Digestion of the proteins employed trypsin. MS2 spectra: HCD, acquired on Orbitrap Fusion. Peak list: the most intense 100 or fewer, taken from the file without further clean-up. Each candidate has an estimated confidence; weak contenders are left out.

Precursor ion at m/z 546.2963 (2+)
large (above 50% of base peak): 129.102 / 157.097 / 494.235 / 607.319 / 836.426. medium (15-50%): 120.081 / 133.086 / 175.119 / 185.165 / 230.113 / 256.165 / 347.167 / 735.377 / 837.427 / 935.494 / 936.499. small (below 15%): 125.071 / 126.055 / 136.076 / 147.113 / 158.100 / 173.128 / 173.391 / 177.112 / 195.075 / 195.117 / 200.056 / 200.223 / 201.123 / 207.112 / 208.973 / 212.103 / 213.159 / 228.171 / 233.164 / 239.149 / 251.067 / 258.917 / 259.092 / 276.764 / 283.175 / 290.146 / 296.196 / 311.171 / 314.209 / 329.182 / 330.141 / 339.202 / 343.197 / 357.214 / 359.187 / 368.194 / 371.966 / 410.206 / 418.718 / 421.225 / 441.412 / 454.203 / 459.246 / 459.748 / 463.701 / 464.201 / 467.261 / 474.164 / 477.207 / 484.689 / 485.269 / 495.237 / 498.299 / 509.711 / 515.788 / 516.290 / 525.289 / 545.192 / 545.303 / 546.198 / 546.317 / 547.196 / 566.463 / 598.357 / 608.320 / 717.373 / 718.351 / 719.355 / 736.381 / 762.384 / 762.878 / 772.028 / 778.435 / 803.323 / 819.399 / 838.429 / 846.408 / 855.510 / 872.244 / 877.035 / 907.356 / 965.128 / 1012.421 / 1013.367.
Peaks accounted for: 836.426 [y7]; 157.097 [b1]; 607.319 [y5]; 129.102 [a1]; 494.235 [y4]; 837.427 [y7+i]; 735.377 [y6]; 347.167 [y3]; 935.494 [y8]; 256.165 [b2]; 175.119 [y1]; 120.081 [Imm-F]; 230.113 [int. TQ]; 936.499 [y8+i]; 736.381 [y6+i]; 608.320 [y5+i]; 339.202 [b3-H2O]; 495.237 [y4+i]; 718.351 [y6-NH3]; 459.246 [y8-H2O²⁺]; 357.214 [b3]; 201.123 [int. VT]; 359.187 [y6-H2O²⁺]; 329.182 [int. VTQ]; 418.718 [y7²⁺]; 838.429 [y7+2i]; 173.128 [int. VT-CO]; 343.197 [int. TQL]; 212.103 [int. TQ-H2O]; 477.207 [y4-NH3]; 410.206 [y7-NH3²⁺]; 290.146 [y2]; 330.141 [y3-NH3]; 485.269 [b4]; 819.399 [y7-NH3]; 158.100 [b1+i]; 459.748 [y8-H2O²⁺+i]; 717.373 [y6-H2O]; 228.171 [a2]; 719.355 [y6-NH3+i]; 467.261 [b4-H2O]; 311.171 [int. VTQ-H2O]; 368.194 [y6²⁺]; 598.357 [b5]
Peptide: [Carbamyl]-LVTQLFGDR, 90%
Monoisotopic mass: 1090.5771 Da | Bonds covered: 8 of 8 | Order taken from the database: none